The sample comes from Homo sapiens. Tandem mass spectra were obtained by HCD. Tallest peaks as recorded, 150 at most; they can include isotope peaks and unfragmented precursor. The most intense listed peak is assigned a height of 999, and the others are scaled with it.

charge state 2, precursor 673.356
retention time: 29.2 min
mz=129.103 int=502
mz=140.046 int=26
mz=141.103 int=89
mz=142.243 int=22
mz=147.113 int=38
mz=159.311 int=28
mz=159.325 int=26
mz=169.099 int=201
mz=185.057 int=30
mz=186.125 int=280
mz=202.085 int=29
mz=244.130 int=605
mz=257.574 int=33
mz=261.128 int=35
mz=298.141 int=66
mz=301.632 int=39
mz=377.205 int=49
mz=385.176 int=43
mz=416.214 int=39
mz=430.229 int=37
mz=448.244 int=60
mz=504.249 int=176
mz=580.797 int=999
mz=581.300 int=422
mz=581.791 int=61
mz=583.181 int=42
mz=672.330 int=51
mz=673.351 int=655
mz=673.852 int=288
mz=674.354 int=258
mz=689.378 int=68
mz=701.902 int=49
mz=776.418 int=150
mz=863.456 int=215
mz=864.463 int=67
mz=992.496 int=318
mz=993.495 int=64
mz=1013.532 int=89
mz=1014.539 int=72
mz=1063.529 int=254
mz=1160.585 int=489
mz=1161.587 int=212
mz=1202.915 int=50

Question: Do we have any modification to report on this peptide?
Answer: No, nothing to report.

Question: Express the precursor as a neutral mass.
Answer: A neutral mass of 1344.697 Da follows from (m/z − 1.00728) × 2.

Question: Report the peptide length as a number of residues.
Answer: Length: 14 residues.

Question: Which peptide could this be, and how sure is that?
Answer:
1. GKPAESSAVAATEK (0.99)

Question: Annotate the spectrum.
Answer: y1 +K at 147.113; y3 +TE at 377.205; y4 +A at 448.244; y8 at 776.418; y9 +S at 863.456; y10 +E at 992.496; y11 +A at 1063.529; y12 +P at 1160.585; y12^2 at 580.797; b2 +GK at 186.125; y1-H2O at 129.103; y4-H2O at 430.229; b2-NH3 at 169.099; parent^2 at 673.351; internal AAT at 244.130; internal PAE at 298.141; internal PAES at 385.176; y12^2 iso1 at 581.300; parent^2 iso1 at 673.852; parent^2 iso2 at 674.354; y9 iso1 at 864.463; y10 iso1 at 993.495; y12 iso1 at 1161.587

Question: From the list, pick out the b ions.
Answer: b2.

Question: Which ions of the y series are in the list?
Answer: y1, y3, y4, y8, y9, y10, y11 and y12.